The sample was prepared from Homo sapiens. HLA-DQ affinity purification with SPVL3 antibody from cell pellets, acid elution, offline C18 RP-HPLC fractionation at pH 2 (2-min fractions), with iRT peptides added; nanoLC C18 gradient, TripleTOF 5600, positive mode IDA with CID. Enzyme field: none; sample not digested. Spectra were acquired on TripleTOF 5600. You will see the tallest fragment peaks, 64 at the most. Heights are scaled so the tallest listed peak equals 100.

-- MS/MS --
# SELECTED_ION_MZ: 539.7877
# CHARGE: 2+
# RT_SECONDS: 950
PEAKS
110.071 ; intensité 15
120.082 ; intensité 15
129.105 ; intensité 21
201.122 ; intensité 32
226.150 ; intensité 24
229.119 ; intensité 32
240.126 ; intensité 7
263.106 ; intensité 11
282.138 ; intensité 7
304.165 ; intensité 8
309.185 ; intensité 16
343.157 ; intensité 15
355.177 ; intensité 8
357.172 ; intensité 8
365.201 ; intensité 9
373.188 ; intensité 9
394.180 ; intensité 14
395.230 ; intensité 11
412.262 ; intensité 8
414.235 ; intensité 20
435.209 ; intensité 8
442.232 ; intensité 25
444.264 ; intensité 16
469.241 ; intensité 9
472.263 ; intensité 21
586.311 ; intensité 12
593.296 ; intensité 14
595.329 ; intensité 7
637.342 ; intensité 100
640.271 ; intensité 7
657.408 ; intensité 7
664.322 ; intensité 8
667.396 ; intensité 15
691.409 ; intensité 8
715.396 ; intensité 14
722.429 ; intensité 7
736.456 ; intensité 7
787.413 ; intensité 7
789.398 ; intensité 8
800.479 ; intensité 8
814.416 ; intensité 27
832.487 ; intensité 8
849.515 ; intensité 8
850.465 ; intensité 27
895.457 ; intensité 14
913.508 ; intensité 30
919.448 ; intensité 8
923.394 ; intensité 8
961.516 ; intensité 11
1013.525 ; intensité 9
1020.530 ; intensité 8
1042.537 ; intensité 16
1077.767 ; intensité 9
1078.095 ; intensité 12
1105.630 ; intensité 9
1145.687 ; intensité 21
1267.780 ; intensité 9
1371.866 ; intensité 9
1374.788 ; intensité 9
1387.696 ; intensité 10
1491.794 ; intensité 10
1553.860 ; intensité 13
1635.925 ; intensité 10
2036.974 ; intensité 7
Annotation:
| m/z | ion |
|---|---|
| 637.342 | y5 |
| 850.465 | y7 |
| 229.119 | b2 |
| 343.157 | b3 |
| 442.232 | b4 |
| 667.396 | b6 |
| 814.416 | b7 |
| 913.508 | b8 |
| 394.180 | y3-H2O |
| 961.516 | y8-H2O |
| 895.457 | b8-H2O |
| 201.122 | a2 |
| 414.235 | a4 |
| 373.188 | PKM[Oxidation] internal |
| 472.263 | VPKM[Oxidation] internal |
| 120.082 | imm F |
Match: VENVPKM[Oxidation]VF - very strong
Mods: oxidation on M7
Formula: C49H79N11O14S
Mass error: +7.4 ppm
Cleavages seen: 6 of 8